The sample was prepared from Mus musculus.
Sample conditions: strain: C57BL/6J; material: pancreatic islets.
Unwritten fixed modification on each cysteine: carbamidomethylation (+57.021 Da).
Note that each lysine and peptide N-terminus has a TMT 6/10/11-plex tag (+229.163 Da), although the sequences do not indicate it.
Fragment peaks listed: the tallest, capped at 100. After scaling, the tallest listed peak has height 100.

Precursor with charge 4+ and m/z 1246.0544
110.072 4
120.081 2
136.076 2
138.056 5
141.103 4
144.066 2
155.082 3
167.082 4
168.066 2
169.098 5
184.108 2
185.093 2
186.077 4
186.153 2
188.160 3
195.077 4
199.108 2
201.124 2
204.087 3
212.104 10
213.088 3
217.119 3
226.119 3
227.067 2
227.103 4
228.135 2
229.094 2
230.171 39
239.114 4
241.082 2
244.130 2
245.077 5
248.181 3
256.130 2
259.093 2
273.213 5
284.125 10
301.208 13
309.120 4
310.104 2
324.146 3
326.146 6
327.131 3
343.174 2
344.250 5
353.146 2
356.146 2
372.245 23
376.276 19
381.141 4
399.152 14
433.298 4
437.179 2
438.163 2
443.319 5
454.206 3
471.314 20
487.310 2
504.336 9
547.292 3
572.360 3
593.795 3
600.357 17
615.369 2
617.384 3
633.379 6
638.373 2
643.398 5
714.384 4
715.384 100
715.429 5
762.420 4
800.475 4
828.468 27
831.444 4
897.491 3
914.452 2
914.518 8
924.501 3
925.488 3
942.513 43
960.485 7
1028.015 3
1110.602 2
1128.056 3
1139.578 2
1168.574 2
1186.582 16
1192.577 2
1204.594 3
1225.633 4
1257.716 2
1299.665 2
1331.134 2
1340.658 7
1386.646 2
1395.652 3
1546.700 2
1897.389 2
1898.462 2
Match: AAVEDINPADDPNNQGEDEFEEAEQVREENLPEES[Phospho]EEQK
Conf.: 99%
Mods: phosphorylation on S35; Monoisotopic mass: 4980.1988 Da; Share of listed intensity explained: 80%; Bonds covered: 14 of 38; Protein: Golgi integral membrane protein 4 (Golim4, Q8BXA1); Organism: Mus musculus; Neutral mass: 4980.188 Da; Stretches of unproven order: P8-A9, P12-S35
Peak annotations: 376.28: y1 +K, 504.34: y2 +Q, 633.38: y3 +E, 762.42: y4 +E, 301.21: b1 +A, 372.25: b2 +A, 471.31: b3 +V, 600.36: b4 +E, 715.38: b5 +D, 828.47: b6 +I, 942.51: b7 +N, 1110.60: b9 +PA, 1225.63: b10 +D, 1340.66: b11 +D, 487.31: y2-NH3, 615.37: y3-H2O, 831.44: y5-H3PO4, 960.49: y6-H3PO4, 1186.58: y8-H3PO4, 593.80: y8-H3PO4++, 1299.67: y9-H3PO4, 914.45: y13-H3PO4++, 1028.02: y15-H3PO4++, 1128.06: y17-H3PO4++, 1192.58: y18-H3PO4++, 924.50: b7-H2O, 925.49: b7-NH3, 273.21: a1, 344.25: a2, 443.32: a3, 572.36: a4, 800.48: a6, 914.52: a7, 141.10: PA-CO internal, 169.10: PA internal, 184.11: NP-CO internal, 185.09: DP-CO internal, 199.11: PE-CO internal, 212.10: NP internal, 213.09: DP internal, 227.07: ED-H2O internal, 227.10: PE internal, 228.14: IN internal, 229.09: NN internal, 241.08: EE-H2O internal, 245.08: ED internal, 259.09: EE internal, 284.13: PAD internal, 326.15: PNN internal, 327.13: DPN internal, 356.15: PEE internal, 399.15: PADD internal, 454.21: PNNQ internal, 120.08: immonium F, 230.17: tag ion